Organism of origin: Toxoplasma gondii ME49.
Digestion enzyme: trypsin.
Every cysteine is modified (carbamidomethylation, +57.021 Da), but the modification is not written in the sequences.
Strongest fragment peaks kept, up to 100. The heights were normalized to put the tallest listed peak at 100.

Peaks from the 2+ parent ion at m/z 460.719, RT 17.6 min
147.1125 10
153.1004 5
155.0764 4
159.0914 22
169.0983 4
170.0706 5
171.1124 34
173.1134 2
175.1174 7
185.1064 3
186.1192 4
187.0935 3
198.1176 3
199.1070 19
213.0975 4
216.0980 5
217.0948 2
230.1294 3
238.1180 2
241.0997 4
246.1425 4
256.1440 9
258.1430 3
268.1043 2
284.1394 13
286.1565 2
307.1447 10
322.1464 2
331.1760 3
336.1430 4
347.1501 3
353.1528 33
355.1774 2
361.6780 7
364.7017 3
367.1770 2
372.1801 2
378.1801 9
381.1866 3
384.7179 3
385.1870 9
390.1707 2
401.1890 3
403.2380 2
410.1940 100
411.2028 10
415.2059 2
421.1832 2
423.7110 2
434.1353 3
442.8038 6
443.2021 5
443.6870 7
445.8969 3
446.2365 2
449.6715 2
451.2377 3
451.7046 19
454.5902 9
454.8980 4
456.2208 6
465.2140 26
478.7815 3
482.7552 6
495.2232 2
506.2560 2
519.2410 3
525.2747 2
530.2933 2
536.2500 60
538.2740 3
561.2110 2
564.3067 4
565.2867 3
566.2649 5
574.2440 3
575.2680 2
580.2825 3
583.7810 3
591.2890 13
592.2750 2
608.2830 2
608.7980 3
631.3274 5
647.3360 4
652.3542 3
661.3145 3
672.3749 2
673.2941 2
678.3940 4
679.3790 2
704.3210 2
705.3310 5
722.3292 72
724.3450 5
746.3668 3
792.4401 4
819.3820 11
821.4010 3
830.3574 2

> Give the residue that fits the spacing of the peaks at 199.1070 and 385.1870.
With a residue mass of 186.0793, tryptophan (W) matches the gap of 186.0800.

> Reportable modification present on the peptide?
No, nothing to report.

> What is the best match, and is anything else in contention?
TPWASACK, 0.99

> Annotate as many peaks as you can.
410.1940,y7++
722.3292,y6+
536.2500,y5+
171.1124,a2+
353.1528,y6-NH3++
465.2140,y4+
159.0914,imm W
199.1070,b2+
284.1394,int PW
819.3820,y7+
147.1125,y1+
307.1447,y2+
385.1870,b3+
256.1440,int PW-CO
378.1801,y3+
456.2208,b4+
401.1890,y7-H2O++
367.1770,b3-H2O+
704.3210,y6-H2O+
355.1774,int PWA

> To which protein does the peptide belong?
AP2 domain transcription factor AP2XII-1 (AP2XII1, S8EQW3), residues 448 to 455.